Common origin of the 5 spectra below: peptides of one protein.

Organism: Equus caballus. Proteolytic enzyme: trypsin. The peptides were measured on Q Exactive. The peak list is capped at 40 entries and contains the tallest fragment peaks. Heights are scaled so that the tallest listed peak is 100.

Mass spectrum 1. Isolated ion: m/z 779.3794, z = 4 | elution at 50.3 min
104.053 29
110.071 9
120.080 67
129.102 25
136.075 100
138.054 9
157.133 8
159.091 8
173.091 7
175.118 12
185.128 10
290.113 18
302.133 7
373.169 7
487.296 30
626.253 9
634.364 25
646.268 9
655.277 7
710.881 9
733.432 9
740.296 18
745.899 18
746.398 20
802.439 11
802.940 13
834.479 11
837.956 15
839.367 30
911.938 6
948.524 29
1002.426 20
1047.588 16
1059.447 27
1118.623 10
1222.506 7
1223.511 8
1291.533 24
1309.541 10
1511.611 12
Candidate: [Gln->pyro-Glu]-QYDVHNVYGYSMAIATAEAVNTVFPSKR (99%)
Assigned peaks:
ion	m/z
y1	175.118
y4	487.296
y5	634.364
y6	733.432
y7	834.479
y8	948.524
y9	1047.588
y10	1118.623
y14(2+)	745.899
y15(2+)	802.439
y16(2+)	837.956
b5	626.253
b6	740.296
b7	839.367
b8	1002.426
b9	1059.447
b10	1222.506
b11	1309.541
b11(2+)	655.277
b13	1511.611
b11-18	1291.533
b11-18(2+)	646.268
int. AI-28	157.133
int. AT	173.091
int. AI	185.128
int. SMA	290.113
int. TAE	302.133
int. ATAE	373.169
imm(M)	104.053
imm(H)	110.071
imm(F)	120.080
imm(Y)	136.075
y14(2+)+i	746.398
y15(2+)+i	802.940
b10+i	1223.511

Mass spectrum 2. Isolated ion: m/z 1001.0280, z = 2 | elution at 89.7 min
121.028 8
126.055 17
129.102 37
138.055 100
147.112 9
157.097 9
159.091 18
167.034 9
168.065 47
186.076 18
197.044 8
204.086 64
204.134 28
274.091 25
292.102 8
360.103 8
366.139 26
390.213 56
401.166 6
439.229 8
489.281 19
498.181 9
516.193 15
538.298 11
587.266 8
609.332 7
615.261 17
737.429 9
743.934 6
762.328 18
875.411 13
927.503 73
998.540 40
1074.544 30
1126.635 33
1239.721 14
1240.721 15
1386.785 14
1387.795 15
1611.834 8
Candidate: GVEDDVFIKAPGGGGIVWGK (99%)
Assigned peaks:
ion	m/z
y1	147.112
y2	204.134
y3	390.213
y4	489.281
y10	927.503
y11	998.540
y12	1126.635
y13	1239.721
y14	1386.785
b2	157.097
b4	401.166
b5	516.193
b6	615.261
b7	762.328
b8	875.411
b10	1074.544
b17	1611.834
b5-18	498.181
a2	129.102
a6	587.266
int. EDD	360.103
int. PGGGGI	439.229
imm(W)	159.091
y13+i	1240.721
y14+i	1387.795

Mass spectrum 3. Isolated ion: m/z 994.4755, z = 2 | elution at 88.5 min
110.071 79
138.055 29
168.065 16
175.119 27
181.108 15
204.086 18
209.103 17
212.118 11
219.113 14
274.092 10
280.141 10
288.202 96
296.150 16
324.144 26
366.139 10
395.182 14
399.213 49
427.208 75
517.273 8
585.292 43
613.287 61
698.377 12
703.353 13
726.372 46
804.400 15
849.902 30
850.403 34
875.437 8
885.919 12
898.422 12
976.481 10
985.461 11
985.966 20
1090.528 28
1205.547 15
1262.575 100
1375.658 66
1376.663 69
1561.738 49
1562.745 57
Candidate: FAAHWLGDNTATWNDLR (99%)
Assigned peaks:
ion	m/z
y1	175.119
y2	288.202
y4	517.273
y5	703.353
y6	804.400
y7	875.437
y8	976.481
y9	1090.528
y10	1205.547
y11	1262.575
y12	1375.658
y13	1561.738
y14(2+)	849.902
b2	219.113
b4	427.208
b5	613.287
b6	726.372
b8	898.422
a4	399.213
a5	585.292
a6	698.377
precursor-18(2+)	985.461
precursor-17(2+)	985.966
int. AH-28	181.108
int. AH	209.103
int. AAH	280.141
int. HW-28	296.150
int. HW	324.144
int. AHW	395.182
imm(H)	110.071
y14(2+)+i	850.403
y12+i	1376.663
y13+i	1562.745

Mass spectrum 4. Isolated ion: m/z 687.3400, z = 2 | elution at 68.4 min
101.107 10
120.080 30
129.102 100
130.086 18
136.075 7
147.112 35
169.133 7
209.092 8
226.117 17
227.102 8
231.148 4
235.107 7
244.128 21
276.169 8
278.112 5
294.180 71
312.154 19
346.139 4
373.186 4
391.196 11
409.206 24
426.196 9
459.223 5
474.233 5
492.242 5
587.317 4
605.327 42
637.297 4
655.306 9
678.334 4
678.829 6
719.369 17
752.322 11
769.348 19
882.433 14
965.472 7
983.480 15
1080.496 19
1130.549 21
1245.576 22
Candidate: KDFTYNPVDFK (99%)
Assigned peaks:
ion	m/z
y1	147.112
y2	294.180
y3	409.206
y5	605.327
y6	719.369
y7	882.433
y8	983.480
y9	1130.549
y10	1245.576
b2	244.128
b3	391.196
b4	492.242
b5	655.306
b6	769.348
b8	965.472
b9	1080.496
y1-18	129.102
y1-17	130.086
y2-18	276.169
y5-18	587.317
b2-18	226.117
b2-17	227.102
b3-18	373.186
b4-18	474.233
b5-18	637.297
b6-17	752.322
a1	101.107
precursor-18(2+)	678.334
precursor-17(2+)	678.829
int. YN	278.112
int. PVD	312.154
int. NPVD	426.196
int. PVDF	459.223
imm(F)	120.080
imm(Y)	136.075

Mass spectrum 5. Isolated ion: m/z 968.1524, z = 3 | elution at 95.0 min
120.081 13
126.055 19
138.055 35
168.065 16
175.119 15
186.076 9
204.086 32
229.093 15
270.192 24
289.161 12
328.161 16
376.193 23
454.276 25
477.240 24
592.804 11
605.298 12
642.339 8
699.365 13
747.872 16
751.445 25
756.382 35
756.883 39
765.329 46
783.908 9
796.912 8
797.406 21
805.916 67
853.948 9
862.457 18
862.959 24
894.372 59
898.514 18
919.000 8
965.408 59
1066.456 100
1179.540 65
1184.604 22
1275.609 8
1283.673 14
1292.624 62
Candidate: RLPSPSLFGNDVNNVLLTAEC[Carbamidomethyl]QTSNR (99%)
Assigned peaks:
ion	m/z
y1	175.119
y2	289.161
y3	376.193
y4	477.240
y5	605.298
y6	765.329
y7	894.372
y8	965.408
y9	1066.456
y10	1179.540
y11	1292.624
b2	270.192
b4	454.276
b7	751.445
b8	898.514
b11	1184.604
b11(2+)	592.804
b12	1283.673
b12(2+)	642.339
b13(2+)	699.365
b14(2+)	756.382
b15(2+)	805.916
b16(2+)	862.457
b17(2+)	919.000
b14-17(2+)	747.872
b15-18(2+)	796.912
b15-17(2+)	797.406
b16-17(2+)	853.948
int. NN	229.093
int. VNN	328.161
imm(F)	120.081
b14(2+)+i	756.883
b16(2+)+i	862.959

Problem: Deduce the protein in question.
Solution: Maltase-glucoamylase (MGAM, A0A3Q2LDB5).